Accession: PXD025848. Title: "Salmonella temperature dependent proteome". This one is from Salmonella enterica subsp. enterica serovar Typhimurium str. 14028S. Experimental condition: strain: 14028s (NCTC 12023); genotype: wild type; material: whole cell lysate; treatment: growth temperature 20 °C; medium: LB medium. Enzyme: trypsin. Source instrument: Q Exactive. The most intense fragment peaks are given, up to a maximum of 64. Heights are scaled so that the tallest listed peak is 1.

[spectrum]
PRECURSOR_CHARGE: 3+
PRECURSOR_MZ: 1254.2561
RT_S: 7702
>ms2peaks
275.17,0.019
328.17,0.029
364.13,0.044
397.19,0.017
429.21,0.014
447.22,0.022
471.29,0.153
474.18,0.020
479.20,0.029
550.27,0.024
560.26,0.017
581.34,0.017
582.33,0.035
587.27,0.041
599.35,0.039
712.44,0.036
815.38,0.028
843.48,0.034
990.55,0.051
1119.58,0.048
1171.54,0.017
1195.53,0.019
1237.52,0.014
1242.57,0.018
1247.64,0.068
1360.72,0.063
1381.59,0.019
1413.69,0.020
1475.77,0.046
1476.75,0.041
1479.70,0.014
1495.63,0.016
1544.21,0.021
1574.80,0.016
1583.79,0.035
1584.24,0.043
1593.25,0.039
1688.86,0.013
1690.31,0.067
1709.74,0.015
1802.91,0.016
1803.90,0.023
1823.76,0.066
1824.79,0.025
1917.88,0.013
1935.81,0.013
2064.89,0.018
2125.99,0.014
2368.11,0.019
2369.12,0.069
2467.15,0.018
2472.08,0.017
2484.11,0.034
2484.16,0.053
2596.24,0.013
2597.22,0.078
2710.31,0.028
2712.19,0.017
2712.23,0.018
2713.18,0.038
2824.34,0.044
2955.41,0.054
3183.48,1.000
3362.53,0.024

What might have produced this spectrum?
YSMPVPMMNIIN(deam)GGEHADNNVDIQEFMIQPVGAK
Match probability: 0.95
Lower-ranked matches: -

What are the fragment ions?
275.17: y3
471.29: y5
599.35: y6
712.44: y7
843.48: y8
990.55: y9
1119.58: y10
1247.64: y11
1360.72: y12
1475.77: y13
1574.80: y14
1688.86: y15
1802.91: y16
2369.12: y22
2484.16: y23
1242.57: y23 2+
2597.22: y24
2710.31: y25
2824.34: y26
2955.41: y27
3183.48: y29
1690.31: y31 2+
479.20: b4
582.33: y6-NH3
2467.15: y23-NH3
364.13: b3-H2O
560.26: b5-H2O
328.17: internal MPV
474.18: internal PMMN
587.27: internal PMMNI
1803.90: y16 iso1

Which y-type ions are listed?
y3, y5, y6, y7, y8, y9, y10, y11, y12, y13, y14, y15, y16, y22, y23, y24, y25, y26, y27, y29 and y31.

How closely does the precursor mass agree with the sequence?
The deviation from the calculated m/z of 1254.2541 is +1.6 ppm.

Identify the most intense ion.
m/z 3183.48, ion y29, the last 29 residues (PMMNIINGGEHADNNVDIQEFMIQPVGAK), charge 1+.